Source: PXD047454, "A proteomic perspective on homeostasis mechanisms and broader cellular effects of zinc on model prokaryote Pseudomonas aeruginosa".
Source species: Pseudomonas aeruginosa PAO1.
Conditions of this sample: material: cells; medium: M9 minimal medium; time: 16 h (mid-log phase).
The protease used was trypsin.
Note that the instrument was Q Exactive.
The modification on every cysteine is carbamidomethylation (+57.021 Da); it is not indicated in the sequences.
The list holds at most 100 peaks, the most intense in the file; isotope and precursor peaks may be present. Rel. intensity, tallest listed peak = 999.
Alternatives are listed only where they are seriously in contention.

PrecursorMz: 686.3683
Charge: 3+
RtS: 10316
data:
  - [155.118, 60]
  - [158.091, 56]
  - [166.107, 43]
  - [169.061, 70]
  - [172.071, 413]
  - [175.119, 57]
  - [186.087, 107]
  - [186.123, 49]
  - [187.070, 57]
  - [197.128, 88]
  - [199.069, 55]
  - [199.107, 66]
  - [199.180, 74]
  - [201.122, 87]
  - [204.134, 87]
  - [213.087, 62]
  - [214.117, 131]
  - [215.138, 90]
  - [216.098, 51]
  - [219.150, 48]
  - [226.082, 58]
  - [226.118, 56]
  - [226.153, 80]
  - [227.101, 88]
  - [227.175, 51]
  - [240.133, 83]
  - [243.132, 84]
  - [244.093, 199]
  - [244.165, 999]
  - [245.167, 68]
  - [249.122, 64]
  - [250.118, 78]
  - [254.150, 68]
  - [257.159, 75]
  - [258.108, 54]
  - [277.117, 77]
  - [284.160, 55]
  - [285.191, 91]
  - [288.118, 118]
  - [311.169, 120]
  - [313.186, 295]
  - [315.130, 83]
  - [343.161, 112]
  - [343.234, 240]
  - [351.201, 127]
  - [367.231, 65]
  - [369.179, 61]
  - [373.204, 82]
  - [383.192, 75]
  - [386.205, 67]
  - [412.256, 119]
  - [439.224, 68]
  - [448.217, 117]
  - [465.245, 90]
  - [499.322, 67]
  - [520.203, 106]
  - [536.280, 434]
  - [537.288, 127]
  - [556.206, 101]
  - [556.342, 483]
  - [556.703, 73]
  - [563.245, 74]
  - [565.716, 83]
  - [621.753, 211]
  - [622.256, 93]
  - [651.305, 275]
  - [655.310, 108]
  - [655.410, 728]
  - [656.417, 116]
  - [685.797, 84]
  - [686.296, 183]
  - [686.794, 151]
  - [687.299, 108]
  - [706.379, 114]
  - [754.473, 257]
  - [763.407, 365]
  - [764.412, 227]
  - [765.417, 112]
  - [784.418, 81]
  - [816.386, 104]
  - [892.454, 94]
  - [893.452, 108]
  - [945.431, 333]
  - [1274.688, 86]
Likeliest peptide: GNITEGLVFENEVVGGVVPK
Confidence: very likely
PTMs: none | Molecular formula: C92H149N23O30 | Calculated mass: 2056.0841 Da | Precursor error: -0.5 ppm | Share of listed intensity explained: 43% | Protein: Elongation factor G 1 (fusA, Q9HWD2) | Organism: Pseudomonas aeruginosa | Residues whose order the peaks leave open: G1-N2, I3-T4, E5-V8, F9-E12, G16-V17, P19-K20
Fragment ions: y2 = 244.165, y3 = 343.234, y5 = 499.322, y6 = 556.342, y7 = 655.410, y8 = 754.473, b2 = 172.071, b4 = 386.205, b8 = 784.418, y2-18 = 226.153, y15-17^2 = 763.407, b4-17 = 369.179, a3 = 257.159, int(VGG) = 214.117, int(TEG) = 288.118, int(VVGG) = 313.186, int(NEV) = 343.161, int(FENE) = 520.203, y2 isotope = 245.167, y7 isotope = 656.417